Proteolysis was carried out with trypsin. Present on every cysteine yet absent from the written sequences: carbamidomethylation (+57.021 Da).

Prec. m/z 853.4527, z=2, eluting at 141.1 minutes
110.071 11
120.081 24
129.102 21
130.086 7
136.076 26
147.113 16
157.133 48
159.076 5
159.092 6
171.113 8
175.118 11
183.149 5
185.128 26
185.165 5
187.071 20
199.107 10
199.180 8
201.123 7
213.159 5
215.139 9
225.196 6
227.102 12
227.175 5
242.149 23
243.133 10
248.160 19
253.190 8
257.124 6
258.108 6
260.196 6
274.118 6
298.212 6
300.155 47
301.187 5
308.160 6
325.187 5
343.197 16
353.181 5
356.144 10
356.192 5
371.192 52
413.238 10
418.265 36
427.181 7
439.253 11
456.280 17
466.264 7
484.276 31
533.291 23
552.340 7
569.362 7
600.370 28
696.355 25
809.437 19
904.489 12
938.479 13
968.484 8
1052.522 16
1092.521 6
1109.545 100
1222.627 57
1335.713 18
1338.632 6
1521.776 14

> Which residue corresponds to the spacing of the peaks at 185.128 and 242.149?
The gap equals 57.021 and corresponds to glycine (G), which has a residue mass of 57.021.

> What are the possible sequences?
- AIGELLGNELYN(+0.98)GLTK (high, 99%)

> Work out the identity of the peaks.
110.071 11 ?
120.081 24 ?
129.102 21 y1-H2O
130.086 7 y1-NH3
136.076 26 Y immonium
147.113 16 y1
157.133 48 a2
159.076 5 int GE-CO
159.092 6 ?
171.113 8 int IG
175.118 11 ?
183.149 5 ?
185.128 26 b2
185.165 5 ?
187.071 20 int GE
199.107 10 ?
199.180 8 int LL-CO
201.123 7 ?
213.159 5 ?
215.139 9 int LT
225.196 6 ?
227.102 12 ?
227.175 5 int LL
242.149 23 b3
243.133 10 int EL
248.160 19 y2
253.190 8 ?
257.124 6 ?
258.108 6 ?
260.196 6 ?
274.118 6 ?
298.212 6 ?
300.155 47 int IGE
301.187 5 ?
308.160 6 ?
325.187 5 ?
343.197 16 a4
353.181 5 b4-H2O
356.144 10 ?
356.192 5 ?
371.192 52 b4
413.238 10 int IGEL
418.265 36 y4
427.181 7 ?
439.253 11 ?
456.280 17 a5
466.264 7 b5-H2O
484.276 31 b5
533.291 23 y5
552.340 7 ?
569.362 7 ?
600.370 28 ?
696.355 25 y6
809.437 19 y7
904.489 12 ?
938.479 13 y8
968.484 8 ?
1052.522 16 y9
1092.521 6 y10-NH3
1109.545 100 y10
1222.627 57 y11
1335.713 18 y12
1338.632 6 ?
1521.776 14 y14

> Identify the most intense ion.
m/z 1109.545 corresponds to y10, i.e. the last 10 residues (GNELYNGLTK), charge 1+.

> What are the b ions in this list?
b2, b3, b4 and b5.

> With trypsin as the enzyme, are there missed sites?
No missed sites.

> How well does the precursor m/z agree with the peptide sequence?
The m/z calculates to 853.4540, so the error is -1.5 ppm.